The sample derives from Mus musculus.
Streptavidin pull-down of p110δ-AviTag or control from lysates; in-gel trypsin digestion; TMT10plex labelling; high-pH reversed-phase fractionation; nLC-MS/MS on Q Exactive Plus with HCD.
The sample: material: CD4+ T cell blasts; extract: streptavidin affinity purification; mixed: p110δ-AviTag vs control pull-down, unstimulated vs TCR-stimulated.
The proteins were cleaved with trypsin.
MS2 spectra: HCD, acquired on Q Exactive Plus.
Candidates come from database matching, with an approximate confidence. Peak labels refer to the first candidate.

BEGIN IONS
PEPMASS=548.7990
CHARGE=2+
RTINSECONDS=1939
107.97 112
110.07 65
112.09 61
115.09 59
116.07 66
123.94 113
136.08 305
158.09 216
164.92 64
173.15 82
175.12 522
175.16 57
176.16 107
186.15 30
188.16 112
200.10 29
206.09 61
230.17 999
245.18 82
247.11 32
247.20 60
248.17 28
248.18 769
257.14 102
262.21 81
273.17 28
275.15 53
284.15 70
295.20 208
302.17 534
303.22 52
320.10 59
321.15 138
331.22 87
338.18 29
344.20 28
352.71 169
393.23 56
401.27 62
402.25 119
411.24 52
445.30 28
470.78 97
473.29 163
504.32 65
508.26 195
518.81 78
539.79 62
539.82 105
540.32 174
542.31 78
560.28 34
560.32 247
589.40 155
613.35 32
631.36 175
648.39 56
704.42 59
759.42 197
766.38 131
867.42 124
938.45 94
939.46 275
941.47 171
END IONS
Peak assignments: 112.09 immonium R-NH3; 136.08 immonium Y; 158.09 y1-NH3; 175.12 y1; 230.17 intact tag; 303.22 a1; 321.15 y2-NH3; 331.22 b1; 338.18 y2; 402.25 b2; 445.30 a3; 473.29 b3; 539.79 prec-H2O++; 542.31 b4-H2O; 560.32 b4; 613.35 b5-H2O; 631.36 b5; 759.42 b6; 766.38 y7
Candidate sequences:
1. [+229.1629]-TAASAQYR, very high, 99%
Modifications: a TMT 6/10/11-plex tag on the N-terminus | Elemental formula: C44[13C]4H78N13[15N]O15 | Share of listed intensity explained: 42% | Bond coverage: 7 of 7 | Protein match: Dicarboxylate carrier UCP2 (Ucp2, P70406) | Observed mass: 1095.583 Da